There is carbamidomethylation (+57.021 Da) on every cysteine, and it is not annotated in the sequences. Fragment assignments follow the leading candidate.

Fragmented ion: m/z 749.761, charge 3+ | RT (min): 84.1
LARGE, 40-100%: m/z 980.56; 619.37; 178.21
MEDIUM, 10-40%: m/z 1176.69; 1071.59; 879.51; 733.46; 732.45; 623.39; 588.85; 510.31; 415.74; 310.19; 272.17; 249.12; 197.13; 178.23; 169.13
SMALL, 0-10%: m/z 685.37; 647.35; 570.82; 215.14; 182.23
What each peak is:
mz,ion
272.17,y2 +PR
619.37,y5 +PHL
310.19,y5++
732.45,y6 +L
879.51,y7 +F
980.56,y8 +T
1176.69,y10 +PV
588.85,y10++
197.13,b2 +PV
510.31,b4 +AK(gg)
623.39,b5 +I
1071.59,b9
169.13,a2
249.12,int TF
Assignment: PVAK(gg)IIYGDPVTFLPHLPR
How sure: almost certain, 99%
Competing matches: none
Calculated monoisotopic mass: 2246.2576 Da
Share of listed intensity explained: 68%
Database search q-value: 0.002
Source protein: E3 ubiquitin-protein ligase RNF213 (RNF213, Q63HN8)
Residues: 4713-4731
Species: Homo sapiens
Measured neutral mass: 2246.261 Da
Peptide ends: one end was not made by the enzyme
Order not shown by the fragments: P1-V2, A3-K4, I6-D9, P10-V11, P15-L17, P18-R19

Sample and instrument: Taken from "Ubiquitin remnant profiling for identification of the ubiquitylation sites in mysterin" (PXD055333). organism=Homo sapiens. Experimental condition: strain: HEK293T; material: cells; genotype: mysterin wild type overexpression; extract: K-ε-GG ubiquitin remnant peptide enrichment. The digestion used trypsin. The instrument in this experiment was Orbitrap Fusion Lumos; ions were fragmented by HCD.